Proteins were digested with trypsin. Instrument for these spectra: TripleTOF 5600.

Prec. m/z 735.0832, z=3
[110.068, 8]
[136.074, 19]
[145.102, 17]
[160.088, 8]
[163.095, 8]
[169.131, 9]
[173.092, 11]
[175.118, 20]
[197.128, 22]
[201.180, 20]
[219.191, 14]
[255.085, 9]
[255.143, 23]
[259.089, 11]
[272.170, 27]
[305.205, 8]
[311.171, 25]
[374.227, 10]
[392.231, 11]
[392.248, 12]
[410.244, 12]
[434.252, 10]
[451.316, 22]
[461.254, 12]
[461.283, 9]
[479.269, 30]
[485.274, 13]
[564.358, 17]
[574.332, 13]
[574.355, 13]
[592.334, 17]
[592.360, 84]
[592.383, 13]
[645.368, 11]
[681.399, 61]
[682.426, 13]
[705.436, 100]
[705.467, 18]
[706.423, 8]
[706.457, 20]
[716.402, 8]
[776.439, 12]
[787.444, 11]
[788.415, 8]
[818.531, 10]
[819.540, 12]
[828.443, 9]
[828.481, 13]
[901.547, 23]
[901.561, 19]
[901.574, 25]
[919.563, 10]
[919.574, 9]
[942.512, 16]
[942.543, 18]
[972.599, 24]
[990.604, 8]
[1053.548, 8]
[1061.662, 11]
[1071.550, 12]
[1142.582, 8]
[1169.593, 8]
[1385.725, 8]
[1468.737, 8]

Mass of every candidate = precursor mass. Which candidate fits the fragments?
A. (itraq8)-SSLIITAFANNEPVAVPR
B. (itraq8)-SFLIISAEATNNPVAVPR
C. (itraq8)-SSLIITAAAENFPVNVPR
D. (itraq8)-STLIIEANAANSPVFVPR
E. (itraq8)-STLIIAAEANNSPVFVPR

Best fit: C
Number of matched b and y ions: 10 for A, 4 for B, 17 for C, 3 for D and 3 for E.

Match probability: 99%
Marked peaks: 705.436 (b4) | 592.360 (b3) | 681.399 (y6) | 479.269 (b2) | 272.170 (y2) | 311.171 (PVN internal) | 972.599 (b7-H2O) | 255.143 (y2-NH3) | 197.128 (PV internal) | 175.118 (y1) | 901.561 (b6-H2O) | 564.358 (a3) | 942.512 (y8) | 828.481 (y7) | 574.355 (b3-H2O) | 485.274 (y4) | 1071.550 (y9) | 392.248 (b1) | 1061.662 (b8) | 173.092 (TA internal) | 818.531 (b5) | 169.131 (PV-CO internal) | 919.574 (b6) | 990.604 (b7) | 1385.725 (y13) | 1142.582 (y10) | 1053.548 (y9-H2O)